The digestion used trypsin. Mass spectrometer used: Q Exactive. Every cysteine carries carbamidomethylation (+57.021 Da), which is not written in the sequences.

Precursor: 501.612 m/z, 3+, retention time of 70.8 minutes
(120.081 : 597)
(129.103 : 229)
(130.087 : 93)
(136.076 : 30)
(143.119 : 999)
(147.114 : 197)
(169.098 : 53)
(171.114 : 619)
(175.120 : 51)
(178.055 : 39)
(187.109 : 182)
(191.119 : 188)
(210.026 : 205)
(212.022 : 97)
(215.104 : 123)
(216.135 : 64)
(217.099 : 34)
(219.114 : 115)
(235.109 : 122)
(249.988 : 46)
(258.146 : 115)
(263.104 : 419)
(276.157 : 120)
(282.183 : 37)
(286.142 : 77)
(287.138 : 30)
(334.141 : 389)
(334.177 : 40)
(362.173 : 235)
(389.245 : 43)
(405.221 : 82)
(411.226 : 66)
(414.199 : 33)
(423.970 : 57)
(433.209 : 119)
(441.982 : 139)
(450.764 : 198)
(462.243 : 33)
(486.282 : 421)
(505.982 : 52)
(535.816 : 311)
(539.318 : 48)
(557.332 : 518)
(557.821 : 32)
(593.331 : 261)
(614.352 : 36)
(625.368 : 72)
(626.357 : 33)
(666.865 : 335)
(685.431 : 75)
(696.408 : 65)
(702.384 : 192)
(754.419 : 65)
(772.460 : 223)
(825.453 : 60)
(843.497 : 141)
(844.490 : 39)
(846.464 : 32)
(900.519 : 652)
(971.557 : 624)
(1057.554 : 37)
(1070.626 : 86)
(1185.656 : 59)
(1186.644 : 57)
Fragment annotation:
  147.114 y1
  276.157 y2
  389.245 y3
  557.332 y5
  685.431 y6
  772.460 y7
  843.497 y8
  900.519 y9
  450.764 y9 2+
  971.557 y10
  486.282 y10 2+
  1070.626 y11
  535.816 y11 2+
  1185.656 y12
  593.331 y12 2+
  666.865 y13 2+
  702.384 y14 2+
  171.114 b2
  433.209 b4
  129.103 y1-H2O
  130.087 y1-NH3
  258.146 y2-H2O
  539.318 y5-H2O
  143.119 a2
  169.098 int. PA
  187.109 int. DV-CO
  191.119 int. AF-CO
  215.104 int. DV
  216.135 int. SK
  219.114 int. AF
  235.109 int. FD-CO
  263.104 int. FD
  282.183 int. PAI
  286.142 int. DVA
  287.138 int. AGAS
  334.141 int. AFD
  362.173 int. FDV
  411.226 int. PAIE
  120.081 imm. F
Rank 1: VAFDVAGASKPAIEK, confident, 99%
Formula: C68H111N17O21 | Bonds covered: 13 of 14 | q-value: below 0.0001 | Order not fixed by the main ion series: P11-A12